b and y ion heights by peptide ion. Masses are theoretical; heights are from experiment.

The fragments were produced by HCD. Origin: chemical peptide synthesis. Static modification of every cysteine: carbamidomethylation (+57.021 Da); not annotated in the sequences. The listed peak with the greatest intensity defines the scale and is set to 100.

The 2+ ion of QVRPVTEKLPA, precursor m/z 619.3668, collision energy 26
m/z 187.108 I 70 y2
m/z 300.192 I 11 y3
m/z 384.235 I 8 b3
m/z 428.287 I 2 y4
m/z 469.775 I 5 b8++
m/z 526.317 I 100 b9++
m/z 574.843 I 8 b10++
m/z 580.357 I 5 b5
m/z 681.404 I 5 b6
m/z 810.447 I 21 b7
m/z 938.542 I 29 b8
m/z 1051.626 I 74 b9

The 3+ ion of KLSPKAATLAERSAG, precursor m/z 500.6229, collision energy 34
m/z 147.076 I 1 y2
m/z 242.186 I 8 b2
m/z 295.648 I 2 y6++
m/z 329.218 I 7 b3
m/z 348.724 I 2 b7++
m/z 352.190 I 2 y7++
m/z 390.210 I 7 y4
m/z 399.248 I 2 b8++
m/z 426.271 I 4 b4
m/z 519.252 I 28 y5
m/z 537.799 I 10 y11++
m/z 554.366 I 8 b5
m/z 586.325 I 23 y12++
m/z 590.289 I 100 y6
m/z 625.403 I 4 b6
m/z 629.841 I 25 y13++
m/z 686.383 I 10 y14++
m/z 696.440 I 4 b7
m/z 703.373 I 45 y7
m/z 797.488 I 4 b8
m/z 804.421 I 32 y8
m/z 875.458 I 22 y9
m/z 946.495 I 21 y10
m/z 1074.590 I 4 y11
m/z 1171.643 I 1 y12

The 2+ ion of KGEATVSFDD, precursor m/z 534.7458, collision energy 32
m/z 134.045 I 79 y1
m/z 186.124 I 8 b2
m/z 249.072 I 100 y2
m/z 315.166 I 9 b3
m/z 337.179 I 6 b7++
m/z 386.203 I 15 b4
m/z 396.140 I 15 y3
m/z 483.172 I 5 y4
m/z 487.251 I 19 b5
m/z 586.320 I 61 b6
m/z 673.352 I 66 b7
m/z 820.420 I 38 b8
m/z 883.368 I 5 y8
m/z 935.447 I 34 b9

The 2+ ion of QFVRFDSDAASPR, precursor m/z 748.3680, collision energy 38
m/z 175.119 I 25 y1
m/z 272.172 I 26 y2
m/z 276.134 I 22 b2
m/z 359.204 I 8 y3
m/z 375.203 I 6 b3
m/z 430.241 I 8 y4
m/z 498.233 I 5 b8++
m/z 501.278 I 100 y5
m/z 531.304 I 11 b4
m/z 533.751 I 5 b9++
m/z 561.270 I 2 y10++
m/z 610.805 I 5 y11++
m/z 616.305 I 8 y6
m/z 678.372 I 2 b5
m/z 684.339 I 3 y12++
m/z 703.337 I 40 y7
m/z 793.399 I 28 b6
m/z 818.364 I 22 y8
m/z 880.431 I 3 b7
m/z 965.432 I 29 y9
m/z 995.458 I 57 b8
m/z 1066.495 I 11 b9
m/z 1137.532 I 9 b10
m/z 1224.564 I 9 b11
m/z 1321.617 I 2 b12

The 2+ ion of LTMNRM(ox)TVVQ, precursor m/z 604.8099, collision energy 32
m/z 147.076 I 100 y1
m/z 215.139 I 17 b2
m/z 246.145 I 57 y2
m/z 382.183 I 2 b6++
m/z 432.707 I 10 b7++
m/z 482.241 I 5 b8++
m/z 548.268 I 2 y9++
m/z 616.324 I 5 b5
m/z 763.359 I 4 b6
m/z 863.440 I 6 y7
m/z 864.407 I 24 b7
m/z 963.475 I 55 b8
m/z 994.481 I 14 y8
m/z 1062.543 I 41 b9
m/z 1095.529 I 60 y9

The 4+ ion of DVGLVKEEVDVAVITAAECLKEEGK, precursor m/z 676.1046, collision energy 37
m/z 147.113 I 21 y1
m/z 204.134 I 46 y2
m/z 215.103 I 72 b2
m/z 272.124 I 64 b3
m/z 333.177 I 14 y3
m/z 385.208 I 45 b4
m/z 462.219 I 29 y4
m/z 484.277 I 18 b5
m/z 485.266 I 10 b9++
m/z 496.740 I 11 y8++
m/z 532.258 I 44 y9++
m/z 542.780 I 19 b10++
m/z 567.777 I 38 y10++
m/z 590.314 I 39 y5
m/z 618.300 I 97 y11++
m/z 674.842 I 37 y12++
m/z 703.398 I 22 y6
m/z 724.377 I 19 y13++
m/z 741.414 I 13 b7
m/z 759.895 I 17 y14++
m/z 863.429 I 49 y7
m/z 870.457 I 93 b8
m/z 969.525 I 30 b9
m/z 992.472 I 37 y8
m/z 1063.509 I 60 y9
m/z 1084.552 I 100 b10
m/z 1134.546 I 41 y10
m/z 1183.620 I 7 b11
m/z 1235.594 I 60 y11
m/z 1254.658 I 16 b12
m/z 1348.678 I 16 y12

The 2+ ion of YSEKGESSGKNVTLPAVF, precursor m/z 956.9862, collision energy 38
m/z 166.086 I 42 y1
m/z 251.103 I 38 b2
m/z 265.155 I 100 y2
m/z 336.192 I 8 y3
m/z 380.145 I 16 b3
m/z 433.245 I 79 y4
m/z 508.240 I 12 b4
m/z 527.246 I 8 b10++
m/z 546.329 I 5 y5
m/z 565.262 I 26 b5
m/z 584.267 I 29 b11++
m/z 633.802 I 10 b12++
m/z 684.326 I 4 b13++
m/z 694.304 I 34 b6
m/z 781.336 I 17 b7
m/z 868.368 I 13 b8
m/z 925.390 I 12 b9
m/z 1053.485 I 22 b10
m/z 1167.528 I 17 b11
m/z 1266.596 I 14 b12
m/z 1367.644 I 8 b13
m/z 1480.728 I 10 b14

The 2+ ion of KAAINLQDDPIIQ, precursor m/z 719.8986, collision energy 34
m/z 147.076 I 100 y1
m/z 200.139 I 3 b2
m/z 260.160 I 64 y2
m/z 271.176 I 3 b3
m/z 306.197 I 1 b6++
m/z 370.227 I 2 b7++
m/z 384.261 I 12 b4
m/z 427.740 I 1 b8++
m/z 470.297 I 5 y4
m/z 485.254 I 7 b9++
m/z 498.303 I 5 b5
m/z 533.780 I 8 b10++
m/z 611.388 I 8 b6
m/z 739.446 I 5 b7
m/z 854.473 I 6 b8
m/z 969.500 I 33 b9
m/z 1066.553 I 5 b10
m/z 1179.637 I 18 b11
m/z 1292.721 I 2 b12

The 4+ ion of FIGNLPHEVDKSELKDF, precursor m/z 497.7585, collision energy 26
m/z 166.086 I 4 y1
m/z 261.160 I 14 b2
m/z 281.113 I 3 y2
m/z 369.687 I 1 y6++
m/z 409.208 I 2 y3
m/z 433.735 I 2 y7++
m/z 449.558 I 1 y11+++
m/z 481.909 I 7 y12+++
m/z 519.603 I 5 y13+++
m/z 522.292 I 3 y4
m/z 557.618 I 3 y14+++
m/z 576.625 I 100 y15+++
m/z 605.304 I 1 y10++
m/z 614.320 I 16 y16+++
m/z 651.335 I 1 y5
m/z 673.833 I 3 y11++
m/z 722.359 I 29 y12++
m/z 738.367 I 2 y6
m/z 778.901 I 3 y13++
m/z 779.420 I 2 b7
m/z 864.434 I 3 y15++

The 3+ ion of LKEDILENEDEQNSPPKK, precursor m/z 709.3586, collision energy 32
m/z 147.113 I 19 y1
m/z 242.186 I 33 b2
m/z 275.208 I 6 y2
m/z 371.229 I 15 b3
m/z 372.261 I 22 y3
m/z 399.727 I 3 y7++
m/z 421.237 I 1 b7++
m/z 464.248 I 5 y8++
m/z 469.313 I 100 y4
m/z 478.258 I 1 b8++
m/z 486.256 I 23 b4
m/z 521.762 I 8 y9++
m/z 542.780 I 2 b9++
m/z 556.345 I 31 y5
m/z 586.283 I 3 y10++
m/z 599.340 I 32 b5
m/z 600.293 I 8 b10++
m/z 643.305 I 14 y11++
m/z 664.814 I 3 b11++
m/z 670.388 I 33 y6
m/z 707.826 I 12 y12++
m/z 712.424 I 20 b6
m/z 728.844 I 2 b12++
m/z 764.368 I 24 y13++
m/z 785.865 I 2 b13++
m/z 798.447 I 19 y7
m/z 820.910 I 11 y14++
m/z 829.381 I 2 b14++
m/z 841.467 I 15 b7
m/z 878.423 I 16 y15++
m/z 926.434 I 2 b16++
m/z 927.489 I 21 y8
m/z 942.945 I 49 y16++
m/z 955.509 I 7 b8
m/z 990.481 I 1 b17++
m/z 1006.992 I 12 y17++
m/z 1042.516 I 32 y9
m/z 1084.552 I 4 b9
m/z 1171.559 I 13 y10
m/z 1199.579 I 8 b10
m/z 1285.602 I 20 y11
m/z 1328.622 I 5 b11
m/z 1414.645 I 14 y12
m/z 1456.680 I 2 b12
m/z 1527.729 I 4 y13
m/z 1657.755 I 2 b14